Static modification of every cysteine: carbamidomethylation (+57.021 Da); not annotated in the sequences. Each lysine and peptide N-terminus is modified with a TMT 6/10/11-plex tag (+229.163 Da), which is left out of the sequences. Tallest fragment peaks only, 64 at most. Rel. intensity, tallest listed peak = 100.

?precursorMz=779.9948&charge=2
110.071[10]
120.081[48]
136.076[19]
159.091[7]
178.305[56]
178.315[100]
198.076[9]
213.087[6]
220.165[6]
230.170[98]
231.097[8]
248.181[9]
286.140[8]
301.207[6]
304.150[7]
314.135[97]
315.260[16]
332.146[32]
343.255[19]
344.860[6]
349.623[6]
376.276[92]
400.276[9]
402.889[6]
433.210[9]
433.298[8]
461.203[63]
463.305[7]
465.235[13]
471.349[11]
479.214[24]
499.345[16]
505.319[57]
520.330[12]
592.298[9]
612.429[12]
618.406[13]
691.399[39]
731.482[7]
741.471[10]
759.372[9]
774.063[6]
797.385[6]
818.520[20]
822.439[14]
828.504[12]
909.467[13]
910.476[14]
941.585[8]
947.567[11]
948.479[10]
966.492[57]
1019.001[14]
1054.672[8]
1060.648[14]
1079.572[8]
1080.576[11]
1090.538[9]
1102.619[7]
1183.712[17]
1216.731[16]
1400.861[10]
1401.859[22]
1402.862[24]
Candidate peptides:
  IGVIESLLEK (prob. 0.99)
Modifications: only the fixed ones
Formula: C66[13C]8H129N13[15N]2O20
Theoretical neutral mass: 1557.9747 Da
Precursor mass error: +0.2 ppm
Matched intensity: 35%
Bonds covered: 9 of 9
Order taken from the database: none
Labelled peaks: y1 at 376.276 | y2 at 505.319 | y3 at 618.406 | y4 at 731.482 | y5 at 818.520 | y6 at 947.567 | y7 at 1060.648 | y9 at 1216.731 | b1 at 343.255 | b2 at 400.276 | b3 at 499.345 | b4 at 612.429 | b5 at 741.471 | b6 at 828.504 | b7 at 941.585 | b8 at 1054.672 | b9 at 1183.712 | a1 at 315.260 | a3 at 471.349 | intact tag at 230.170

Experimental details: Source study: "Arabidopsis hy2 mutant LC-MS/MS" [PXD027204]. The sample material stems from Arabidopsis thaliana. Experimental condition: strain: Col-4; material: seedlings; genotype: wild type; medium: half-strength Murashige and Skoog, 1% sucrose, agar; fraction: 5. Proteins were proteolysed with trypsin. Measured on Orbitrap Fusion Lumos (HCD).